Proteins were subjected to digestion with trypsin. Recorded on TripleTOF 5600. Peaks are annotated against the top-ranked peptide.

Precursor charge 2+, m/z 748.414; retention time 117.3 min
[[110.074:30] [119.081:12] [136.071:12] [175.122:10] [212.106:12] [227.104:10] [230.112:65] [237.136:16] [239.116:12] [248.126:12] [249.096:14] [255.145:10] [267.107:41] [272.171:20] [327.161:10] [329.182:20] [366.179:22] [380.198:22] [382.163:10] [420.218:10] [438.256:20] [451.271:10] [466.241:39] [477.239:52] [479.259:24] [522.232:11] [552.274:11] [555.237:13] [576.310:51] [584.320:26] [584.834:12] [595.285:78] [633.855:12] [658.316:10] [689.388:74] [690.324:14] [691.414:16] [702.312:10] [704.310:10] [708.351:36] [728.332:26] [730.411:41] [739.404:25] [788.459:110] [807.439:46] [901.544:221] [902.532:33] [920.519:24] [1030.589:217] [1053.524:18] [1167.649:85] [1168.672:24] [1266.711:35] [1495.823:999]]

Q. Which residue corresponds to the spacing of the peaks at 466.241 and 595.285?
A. Gap 129.044: glutamate (E), residue mass 129.043.

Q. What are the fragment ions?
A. 175.12 y1; 420.22 y4; 477.24 y5; 576.31 y6; 689.39 y7; 788.46 y8; 901.54 y9; 451.27 y9(2+); 1030.59 y10; 1167.65 y11; 584.32 y11(2+); 1266.71 y12; 633.86 y12(2+); 230.11 b2; 329.18 b3; 466.24 b4; 595.29 b5; 807.44 b7; 920.52 b8; 212.11 b2-18; 739.40 precursor-18(2+); 1495.82 precursor; 237.14 internal-VH; 249.10 internal-HE-18; 267.11 internal-HE; 366.18 internal-VHE; 479.26 internal-VHEI; 110.07 immonium H

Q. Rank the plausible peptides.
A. TQVHEIVLVGGSTR [very strong]

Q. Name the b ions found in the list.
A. b2, b3, b4, b5, b7 and b8.

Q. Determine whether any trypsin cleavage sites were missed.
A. None.

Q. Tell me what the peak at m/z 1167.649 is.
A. m/z 1167.649, ion y11, the last 11 residues (HEIVLVGGSTR), charge 1+.